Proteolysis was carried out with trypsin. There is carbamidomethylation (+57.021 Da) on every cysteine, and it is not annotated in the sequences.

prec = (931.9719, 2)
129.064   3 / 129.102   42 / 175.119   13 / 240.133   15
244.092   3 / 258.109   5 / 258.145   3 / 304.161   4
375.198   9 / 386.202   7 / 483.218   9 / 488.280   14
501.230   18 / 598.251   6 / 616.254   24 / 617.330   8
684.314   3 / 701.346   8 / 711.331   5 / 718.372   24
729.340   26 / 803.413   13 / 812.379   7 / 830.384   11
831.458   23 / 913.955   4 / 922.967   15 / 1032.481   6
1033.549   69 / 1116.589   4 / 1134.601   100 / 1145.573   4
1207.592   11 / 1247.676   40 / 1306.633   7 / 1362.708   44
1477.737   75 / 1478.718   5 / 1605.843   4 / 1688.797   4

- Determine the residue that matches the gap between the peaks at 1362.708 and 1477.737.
  The separation is 115.029, consistent with aspartate (D) at residue mass 115.027.

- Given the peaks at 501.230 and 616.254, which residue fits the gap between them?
  Difference 115.024, in line with aspartate (D) (residue mass 115.027).

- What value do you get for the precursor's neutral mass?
  The value is 1861.929 Da, the product of (m/z − 1.00728) and 2.

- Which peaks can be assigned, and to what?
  {"b2": 129.064, "y1": 175.119, "internal EK-H2O": 240.133, "b3": 258.109, "internal EK": 258.145, "y2": 304.161, "y3": 375.198, "b4": 386.202, "b5-H2O": 483.218, "y4": 488.280, "b5": 501.230, "b6-H2O": 598.251, "b6": 616.254, "y5": 617.330, "y6-NH3": 701.346, "b7-H2O": 711.331, "y6": 718.372, "b7": 729.340, "y14++": 803.413, "b8-H2O": 812.379, "b8": 830.384, "y7": 831.458, "parent-H2O++": 922.967, "b10": 1032.481, "y9": 1033.549, "y10-H2O": 1116.589, "y10": 1134.601, "b11": 1145.573, "y11": 1247.676, "y12": 1362.708, "y13": 1477.737, "y14": 1605.843, "b16": 1688.797}

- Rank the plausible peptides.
  AGEKDDLTTTLTELAER, 0.99

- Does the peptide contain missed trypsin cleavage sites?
  The number of missed sites is 1: after K4.

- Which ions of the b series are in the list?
  b2, b3, b4, b5, b6, b7, b8, b10, b11 and b16.